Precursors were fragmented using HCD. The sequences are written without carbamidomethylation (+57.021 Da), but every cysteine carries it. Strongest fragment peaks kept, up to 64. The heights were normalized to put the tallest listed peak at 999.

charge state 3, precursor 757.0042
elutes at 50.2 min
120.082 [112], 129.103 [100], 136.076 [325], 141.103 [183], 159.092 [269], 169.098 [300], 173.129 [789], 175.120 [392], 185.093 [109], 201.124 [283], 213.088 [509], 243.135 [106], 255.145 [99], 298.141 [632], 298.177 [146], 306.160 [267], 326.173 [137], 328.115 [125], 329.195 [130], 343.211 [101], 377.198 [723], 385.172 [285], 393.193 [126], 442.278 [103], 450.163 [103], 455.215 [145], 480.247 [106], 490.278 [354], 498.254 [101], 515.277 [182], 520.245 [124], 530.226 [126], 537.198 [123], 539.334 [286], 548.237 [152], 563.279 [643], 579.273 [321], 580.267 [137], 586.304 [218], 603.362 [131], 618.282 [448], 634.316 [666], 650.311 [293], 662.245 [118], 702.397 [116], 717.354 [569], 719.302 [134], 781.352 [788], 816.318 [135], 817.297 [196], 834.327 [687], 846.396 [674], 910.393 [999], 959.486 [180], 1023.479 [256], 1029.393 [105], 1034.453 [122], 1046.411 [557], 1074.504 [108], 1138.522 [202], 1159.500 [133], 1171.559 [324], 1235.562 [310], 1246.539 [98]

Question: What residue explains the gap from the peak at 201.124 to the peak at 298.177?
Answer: That is a gap of 97.053, so it matches proline (P) (residue mass 97.053).

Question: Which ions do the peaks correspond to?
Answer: 910.393 y(7) | 173.129 a(2) | 781.352 y(6) | 377.198 y(3) | 846.396 y(7)-CH4SO | 634.316 y(5) | 563.279 y(4) | 298.141 int(PAE) | 717.354 y(6)-CH4SO | 213.088 int(DP) | 618.282 y(10)++ | 175.120 y(1) | 136.076 imm. Y | 1171.559 y(10)-CH4SO | 1235.562 y(10) | 169.098 int(PA) | 385.172 int(PAES) | 201.124 b(2) | 159.092 imm. W | 306.160 y(2) | 1023.479 y(8) | 141.103 int(PA-CO) | 959.486 y(8)-CH4SO | 548.237 int(PAESY) | 298.177 b(3) | 455.215 int(PDIE) | 326.173 int(PDI) | 328.115 int(DPD) | 1034.453 b(10) | 185.093 int(DP-CO) | 1074.504 y(9)-CH4SO | 480.247 b(5)-H2O | 243.135 int(IE) | 450.163 int(YGND) | 498.254 b(5) | 1246.539 b(12)

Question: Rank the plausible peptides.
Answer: SLPAESYGNDPDIEM(ox)AWAMR (98%)

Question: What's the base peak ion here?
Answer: For m/z 910.393, the assignment is y(7): the last 7 residues (EMAWAMR), charge 1+.

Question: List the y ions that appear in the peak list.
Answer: y1, y2, y3, y4, y5, y6, y7, y8 and y10.

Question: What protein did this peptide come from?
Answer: Protein PBDC1 (PBDC1, Q9BVG4), residues 23 to 42.